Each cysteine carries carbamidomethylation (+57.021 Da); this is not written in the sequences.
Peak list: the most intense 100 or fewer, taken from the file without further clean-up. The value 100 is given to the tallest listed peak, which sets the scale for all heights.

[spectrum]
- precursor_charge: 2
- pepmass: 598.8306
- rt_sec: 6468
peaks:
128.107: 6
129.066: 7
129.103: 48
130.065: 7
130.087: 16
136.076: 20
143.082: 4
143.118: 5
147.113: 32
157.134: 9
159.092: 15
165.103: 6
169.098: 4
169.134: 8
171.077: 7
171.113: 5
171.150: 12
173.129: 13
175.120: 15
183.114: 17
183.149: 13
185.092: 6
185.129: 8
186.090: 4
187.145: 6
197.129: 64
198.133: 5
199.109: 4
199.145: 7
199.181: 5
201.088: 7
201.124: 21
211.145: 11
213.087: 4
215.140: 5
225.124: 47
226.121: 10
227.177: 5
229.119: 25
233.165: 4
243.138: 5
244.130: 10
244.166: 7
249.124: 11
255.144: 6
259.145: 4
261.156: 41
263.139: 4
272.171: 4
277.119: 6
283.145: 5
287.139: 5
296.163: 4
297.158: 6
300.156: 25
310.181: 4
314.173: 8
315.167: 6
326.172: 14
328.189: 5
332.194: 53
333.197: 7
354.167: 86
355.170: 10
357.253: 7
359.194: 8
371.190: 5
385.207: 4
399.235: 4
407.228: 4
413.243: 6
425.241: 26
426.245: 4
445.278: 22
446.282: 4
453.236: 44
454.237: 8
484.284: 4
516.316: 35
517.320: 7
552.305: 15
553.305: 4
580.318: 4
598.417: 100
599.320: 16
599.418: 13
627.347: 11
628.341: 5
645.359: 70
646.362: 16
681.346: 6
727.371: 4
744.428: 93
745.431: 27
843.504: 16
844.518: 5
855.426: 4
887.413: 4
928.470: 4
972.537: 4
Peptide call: [Gln->pyro-Glu]-QIEVVEAIANK [confident, 99%]
Mods: cyclisation to pyroglutamate on the N-terminus; Error: +1.5 ppm; Backbone bonds with an ion: 9 of 10; Organism: Bombyx mori
Ion assignments: 147.11 = y1 +K, 261.16 = y2 +N, 332.19 = y3 +A, 445.28 = y4 +I, 516.32 = y5 +A, 645.36 = y6 +E, 744.43 = y7 +V, 972.54 = y9 +EV, 225.12 = b2 +[Gln->pyro-Glu]-QI, 354.17 = b3 +E, 453.24 = b4 +V, 552.31 = b5 +V, 681.35 = b6 +E, 129.10 = y1-H2O, 130.09 = y1-NH3, 244.13 = y2-NH3, 315.17 = y3-NH3, 627.35 = y6-H2O, 413.24 = y8-H2O++, 197.13 = a2, 326.17 = a3, 425.24 = a4, 157.13 = internal AI-CO, 171.15 = internal VV-CO, 185.13 = internal AI, 199.15 = internal VV, 201.09 = internal EA, 201.12 = internal EV-CO, 229.12 = internal EV, 296.16 = internal EAI-H2O, 300.16 = internal VEA, 314.17 = internal EAI, 328.19 = internal EVV, 385.21 = internal EAIA, 198.13 = a2 M+1, 333.20 = y3 M+1, 355.17 = b3 M+1, 426.25 = a4 M+1, 446.28 = y4 M+1, 454.24 = b4 M+1, 517.32 = y5 M+1, 553.31 = b5 M+1, 646.36 = y6 M+1, 745.43 = y7 M+1

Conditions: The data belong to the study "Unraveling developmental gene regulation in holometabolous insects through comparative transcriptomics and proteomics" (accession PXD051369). The material is from Bombyx mori. Conditions of this sample: material: whole animal; time: pupa, day 3 post-pupation; stage: pupa. enzyme=trypsin. The instrument in this experiment was Orbitrap Exploris 480; ions were fragmented by HCD.